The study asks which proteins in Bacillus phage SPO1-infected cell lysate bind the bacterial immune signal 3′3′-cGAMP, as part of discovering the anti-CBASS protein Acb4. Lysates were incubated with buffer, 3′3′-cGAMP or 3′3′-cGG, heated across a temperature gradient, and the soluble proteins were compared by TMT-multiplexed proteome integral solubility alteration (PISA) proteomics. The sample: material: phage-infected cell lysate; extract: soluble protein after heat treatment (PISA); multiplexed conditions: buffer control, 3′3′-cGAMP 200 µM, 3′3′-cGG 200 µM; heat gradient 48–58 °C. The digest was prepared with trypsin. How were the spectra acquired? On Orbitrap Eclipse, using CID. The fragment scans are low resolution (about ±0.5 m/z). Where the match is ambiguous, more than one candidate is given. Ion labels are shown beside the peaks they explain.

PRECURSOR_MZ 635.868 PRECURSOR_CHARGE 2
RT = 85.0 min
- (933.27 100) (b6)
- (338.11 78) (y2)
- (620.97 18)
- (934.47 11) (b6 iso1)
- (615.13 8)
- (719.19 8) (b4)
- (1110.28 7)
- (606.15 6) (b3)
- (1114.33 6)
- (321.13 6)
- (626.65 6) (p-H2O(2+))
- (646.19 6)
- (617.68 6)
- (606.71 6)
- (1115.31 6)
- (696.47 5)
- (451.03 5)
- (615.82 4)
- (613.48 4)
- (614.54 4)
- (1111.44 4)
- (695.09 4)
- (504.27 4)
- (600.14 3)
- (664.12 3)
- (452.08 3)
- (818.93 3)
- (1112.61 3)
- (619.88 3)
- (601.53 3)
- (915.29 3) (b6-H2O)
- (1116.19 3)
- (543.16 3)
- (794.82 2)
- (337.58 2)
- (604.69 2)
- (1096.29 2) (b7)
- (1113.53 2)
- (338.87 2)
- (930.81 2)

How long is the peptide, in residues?
It contains 8 residues.

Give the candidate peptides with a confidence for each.
(+304.21)-STIIVDYR
Estimated confidence: 0.95

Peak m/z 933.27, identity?
You are looking at b6 at m/z 933.27, which corresponds to the first 6 residues (STIIVD), charge 1+.

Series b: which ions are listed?
b3, b4, b6 and b7.